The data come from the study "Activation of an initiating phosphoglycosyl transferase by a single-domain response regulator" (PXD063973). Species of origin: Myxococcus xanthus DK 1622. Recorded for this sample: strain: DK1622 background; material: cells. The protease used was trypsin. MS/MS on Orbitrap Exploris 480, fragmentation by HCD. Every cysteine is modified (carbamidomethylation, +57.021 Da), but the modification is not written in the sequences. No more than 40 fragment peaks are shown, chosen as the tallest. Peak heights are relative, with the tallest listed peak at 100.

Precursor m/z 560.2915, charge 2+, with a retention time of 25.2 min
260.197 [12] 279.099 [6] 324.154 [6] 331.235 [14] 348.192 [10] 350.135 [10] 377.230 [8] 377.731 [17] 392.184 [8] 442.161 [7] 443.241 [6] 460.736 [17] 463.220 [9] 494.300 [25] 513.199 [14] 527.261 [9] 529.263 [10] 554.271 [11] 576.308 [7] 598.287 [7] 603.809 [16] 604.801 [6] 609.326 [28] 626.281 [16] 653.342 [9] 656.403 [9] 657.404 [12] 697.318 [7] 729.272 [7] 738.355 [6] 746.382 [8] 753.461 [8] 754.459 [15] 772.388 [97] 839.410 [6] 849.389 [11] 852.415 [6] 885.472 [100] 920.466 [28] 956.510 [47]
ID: YAIYDYALK, 0.99
Mass error: +3.2 ppm
Cleavages seen: 7 of 8
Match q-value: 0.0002
Source protein: D-alanine-D-alanine ligase family protein (MXAN_4097, Q1D4Z8)
Position in protein: 224-232
Organism: Myxococcus xanthus
Precursor neutral mass: 1118.568 Da
Peak annotations: [(260.197, "y2"), (331.235, "y3"), (494.300, "y4"), (609.326, "y5"), (772.388, "y6"), (885.472, "y7"), (443.241, "y7^2"), (956.510, "y8"), (348.192, "b3"), (626.281, "b5"), (598.287, "a5"), (279.099, "int(YD)"), (350.135, "int(DYA)"), (392.184, "int(IYD)"), (442.161, "int(YDY)"), (463.220, "int(AIYD)"), (513.199, "int(YDYA)")]